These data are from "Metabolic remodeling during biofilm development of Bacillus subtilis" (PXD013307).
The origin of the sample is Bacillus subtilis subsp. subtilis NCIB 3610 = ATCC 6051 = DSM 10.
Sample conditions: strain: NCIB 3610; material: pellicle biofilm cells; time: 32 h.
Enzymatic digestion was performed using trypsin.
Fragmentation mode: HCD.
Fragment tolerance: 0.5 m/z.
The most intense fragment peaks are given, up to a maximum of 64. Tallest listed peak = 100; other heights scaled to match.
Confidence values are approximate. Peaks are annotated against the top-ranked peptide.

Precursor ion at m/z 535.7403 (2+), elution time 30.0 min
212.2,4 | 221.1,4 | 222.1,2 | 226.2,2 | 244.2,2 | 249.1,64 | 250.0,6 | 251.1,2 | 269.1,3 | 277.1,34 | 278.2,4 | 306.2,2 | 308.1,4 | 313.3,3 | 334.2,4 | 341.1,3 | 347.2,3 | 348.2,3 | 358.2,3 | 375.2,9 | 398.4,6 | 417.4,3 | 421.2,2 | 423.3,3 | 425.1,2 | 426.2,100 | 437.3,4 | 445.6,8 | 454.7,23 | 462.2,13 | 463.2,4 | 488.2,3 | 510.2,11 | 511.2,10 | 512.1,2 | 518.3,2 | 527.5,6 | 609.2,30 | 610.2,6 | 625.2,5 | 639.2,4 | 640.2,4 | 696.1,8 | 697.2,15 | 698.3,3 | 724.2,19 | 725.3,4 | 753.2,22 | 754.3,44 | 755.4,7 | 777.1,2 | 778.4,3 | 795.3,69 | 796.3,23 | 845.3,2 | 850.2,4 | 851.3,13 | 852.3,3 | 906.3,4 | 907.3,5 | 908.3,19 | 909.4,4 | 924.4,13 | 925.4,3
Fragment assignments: 306.2 y2; 510.2 y4; 639.2 y5; 696.1 y6; 753.2 y7; 850.2 y8; 426.2 y8^2; 907.3 y9; 454.7 y9^2; 221.1 b2; 375.2 b4; 347.2 a4
Possible peptides:
* YGPGGEGFMR, probability 99%
Modifications: none; Formula: C47H67N13O14S; Calculated mass: 1069.4651 Da; Precursor error: +0.9 ppm; Share of listed intensity explained: 28%; Bond coverage: 7 of 9; Protein match: Cystathionine beta-lyase PatB (patB, Q08432); Protein positions: 356-365; Organism: Bacillus subtilis; Residues whose order the peaks leave open: G7-F8, M9-R10